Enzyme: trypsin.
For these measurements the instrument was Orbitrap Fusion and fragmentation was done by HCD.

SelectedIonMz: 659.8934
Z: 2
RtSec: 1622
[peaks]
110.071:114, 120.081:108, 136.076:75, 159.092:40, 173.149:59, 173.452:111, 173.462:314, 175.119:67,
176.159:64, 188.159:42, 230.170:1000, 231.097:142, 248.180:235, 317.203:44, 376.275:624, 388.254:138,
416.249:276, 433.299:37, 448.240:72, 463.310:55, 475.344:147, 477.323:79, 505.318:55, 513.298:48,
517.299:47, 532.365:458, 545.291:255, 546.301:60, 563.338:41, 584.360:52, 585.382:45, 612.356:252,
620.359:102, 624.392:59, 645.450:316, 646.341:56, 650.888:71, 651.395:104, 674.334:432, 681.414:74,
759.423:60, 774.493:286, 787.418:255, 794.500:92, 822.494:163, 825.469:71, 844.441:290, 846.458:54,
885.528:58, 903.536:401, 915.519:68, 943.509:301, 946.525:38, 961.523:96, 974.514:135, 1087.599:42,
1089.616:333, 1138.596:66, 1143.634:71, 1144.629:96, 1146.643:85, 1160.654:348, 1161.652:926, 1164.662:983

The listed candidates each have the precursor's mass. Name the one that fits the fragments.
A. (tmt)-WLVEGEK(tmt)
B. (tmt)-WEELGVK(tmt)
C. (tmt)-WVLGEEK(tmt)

Choice B, (tmt)-WEELGVK(tmt). Matched b and y ions: 5 for A, 12 for B and 5 for C.

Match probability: 99%
Identified fragments:
| m/z | ion |
|---|---|
| 230.170 | tag ion |
| 376.275 | y1 |
| 532.365 | y3 |
| 674.334 | b3 |
| 903.536 | y6 |
| 645.450 | y4 |
| 943.509 | b6 |
| 844.441 | b5 |
| 774.493 | y5 |
| 416.249 | b1 |
| 787.418 | b4 |
| 545.291 | b2 |
| 475.344 | y2 |
| 388.254 | a1 |
| 651.395 | p-18^2 M+1 |
| 650.888 | p-18^2 |
| 915.519 | a6 |
| 759.423 | a4 |
| 885.528 | y6-18 |
| 646.341 | a3 |
| 517.299 | a2 |
| 159.092 | W immonium |